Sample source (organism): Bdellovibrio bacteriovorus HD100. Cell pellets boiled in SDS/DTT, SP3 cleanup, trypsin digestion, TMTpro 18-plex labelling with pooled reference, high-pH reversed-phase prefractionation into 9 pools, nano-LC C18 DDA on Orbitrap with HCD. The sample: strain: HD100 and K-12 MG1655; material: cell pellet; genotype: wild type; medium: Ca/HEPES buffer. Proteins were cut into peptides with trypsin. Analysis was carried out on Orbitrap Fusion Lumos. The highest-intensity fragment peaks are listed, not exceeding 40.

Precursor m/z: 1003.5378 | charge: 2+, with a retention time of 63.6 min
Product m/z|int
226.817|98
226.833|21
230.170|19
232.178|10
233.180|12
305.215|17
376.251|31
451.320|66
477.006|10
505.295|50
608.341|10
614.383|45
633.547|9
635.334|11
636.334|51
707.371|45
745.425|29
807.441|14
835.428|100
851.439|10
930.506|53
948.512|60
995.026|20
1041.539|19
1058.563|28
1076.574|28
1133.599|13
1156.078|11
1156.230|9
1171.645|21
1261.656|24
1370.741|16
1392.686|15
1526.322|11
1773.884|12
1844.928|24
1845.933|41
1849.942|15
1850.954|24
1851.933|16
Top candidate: [TMTpro]-AEMAQIQGQMYK[TMTpro]
Posterior probability: 50%
Alternative assignments: [TMTpro]-AEMAQLQGQMYK[TMTpro] (50%)
I/L variants: identical fragment masses.
Matched peaks under the best match: y1 +K[TMTpro] (451.320), y2 +Y (614.383), y3 +M (745.425), y5 +GQ (930.506), y6 +Q (1058.563), y7 +I (1171.645), y9 +AQ (1370.741), b1 +[TMTpro]-A (376.251), b2 +E (505.295), b3 +M (636.334), b4 +A (707.371), b5 +Q (835.428), b6 +I (948.512), b7 +Q (1076.574), b8 +G (1133.599), b9 +Q (1261.656), b10 +M (1392.686), y6-NH3 (1041.539), a3 (608.341), prec-NH3++ (995.026), cleaved tag (305.215)